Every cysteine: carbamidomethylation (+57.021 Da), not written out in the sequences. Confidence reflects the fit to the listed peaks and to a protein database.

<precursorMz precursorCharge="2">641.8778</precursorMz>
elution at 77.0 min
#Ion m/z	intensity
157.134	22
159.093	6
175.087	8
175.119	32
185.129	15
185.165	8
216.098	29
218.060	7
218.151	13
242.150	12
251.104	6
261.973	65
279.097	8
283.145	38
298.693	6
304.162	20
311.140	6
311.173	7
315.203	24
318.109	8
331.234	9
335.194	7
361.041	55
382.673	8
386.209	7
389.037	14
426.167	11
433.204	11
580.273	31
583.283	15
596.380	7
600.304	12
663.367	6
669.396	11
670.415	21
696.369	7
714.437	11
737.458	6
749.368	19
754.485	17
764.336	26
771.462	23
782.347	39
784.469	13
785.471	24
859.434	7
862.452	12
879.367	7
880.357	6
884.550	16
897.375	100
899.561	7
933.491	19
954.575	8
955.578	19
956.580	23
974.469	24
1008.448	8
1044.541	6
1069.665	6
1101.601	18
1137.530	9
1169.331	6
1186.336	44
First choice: TNIGIALITNPR (0.90)
PTMs: none
Formula: C56H99N17O17
Monoisotopic mass: 1281.7405 Da
Bonds covered: 4 of 11
Source protein: ABC transporter domain-containing protein (CHLRE_07g313250v5, A0A2K3DIH7)
Residues: 189-200
Protein's organism: Chlamydomonas reinhardtii
Precursor neutral mass: 1281.741 Da
Fragment assignments: 175.119 -> y1, 216.098 -> b2, 784.469 -> y7, 954.575 -> y9, 311.173 -> b3-H2O

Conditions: Organism(s): Chlamydomonas reinhardtii. The study examines how the LHC-like protein LHL4, induced by UV-B and blue light photoreceptor signalling in Chlamydomonas reinhardtii, protects photosystem II under light stress. Crosslinking mass spectrometry was applied to LHL4-containing blue native gel bands from thylakoids to map its interaction with monomeric photosystem II core complexes. Mildly lysed cells crosslinked with DMTMM, thylakoids purified and separated by BN-PAGE; LHL4 bands excised, re-crosslinked, in-gel digested; 180 min LC gradient, Orbitrap Exploris 480, stepped HCD, charge 3-8. The sample was digested using trypsin. MS/MS acquired on Orbitrap Exploris 480.